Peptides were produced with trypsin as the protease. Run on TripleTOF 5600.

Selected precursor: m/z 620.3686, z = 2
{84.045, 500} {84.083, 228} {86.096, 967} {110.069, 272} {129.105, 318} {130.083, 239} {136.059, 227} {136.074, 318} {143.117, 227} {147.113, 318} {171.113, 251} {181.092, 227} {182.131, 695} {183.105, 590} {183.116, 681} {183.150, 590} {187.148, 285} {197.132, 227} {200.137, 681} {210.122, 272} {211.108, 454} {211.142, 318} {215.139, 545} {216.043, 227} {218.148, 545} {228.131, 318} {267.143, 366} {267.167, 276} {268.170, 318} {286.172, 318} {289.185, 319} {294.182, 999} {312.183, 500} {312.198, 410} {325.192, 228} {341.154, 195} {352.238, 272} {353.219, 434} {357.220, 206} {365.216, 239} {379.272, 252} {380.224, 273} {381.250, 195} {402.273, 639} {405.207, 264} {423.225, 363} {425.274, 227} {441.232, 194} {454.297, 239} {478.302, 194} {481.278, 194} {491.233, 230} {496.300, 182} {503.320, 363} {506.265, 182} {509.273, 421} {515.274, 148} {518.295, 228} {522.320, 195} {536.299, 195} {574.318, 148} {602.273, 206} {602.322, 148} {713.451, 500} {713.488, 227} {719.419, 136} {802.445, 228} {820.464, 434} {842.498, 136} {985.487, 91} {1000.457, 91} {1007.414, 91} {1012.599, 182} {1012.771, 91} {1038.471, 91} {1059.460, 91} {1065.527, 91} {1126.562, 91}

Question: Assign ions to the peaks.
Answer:
147.113: y1 +K
218.148: y2 +A
289.185: y3 +A
402.273: y4 +L
503.320: y5 +T
713.451: y7 +PI
842.498: y8 +E
478.302: y9^2+ +L
1012.599: y10 +G
228.131: b2 +QV
210.122: b2-H2O
211.108: b2-NH3
267.143: b3-H2O
380.224: b4-H2O
509.273: b5-H2O
719.419: b7-H2O
820.464: b8-H2O
200.137: a2
425.274: internal PITL
441.232: internal EPIT
84.045: imm E-H2O
86.096: imm L/I

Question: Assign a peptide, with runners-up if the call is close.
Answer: QVGLEPITLAAK
Match confidence: 99%

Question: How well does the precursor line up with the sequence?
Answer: Error in ppm: -0.6 (calculated m/z 620.3690).

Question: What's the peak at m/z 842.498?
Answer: mz=842.498; ion=y8; description=the last 8 residues (EPITLAAK), charge 1+

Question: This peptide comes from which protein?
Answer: Histidine ammonia-lyase (hutH, A6T6L1), residues 179 to 190.

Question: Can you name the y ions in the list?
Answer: y1, y2, y3, y4, y5, y7, y8, y9 and y10.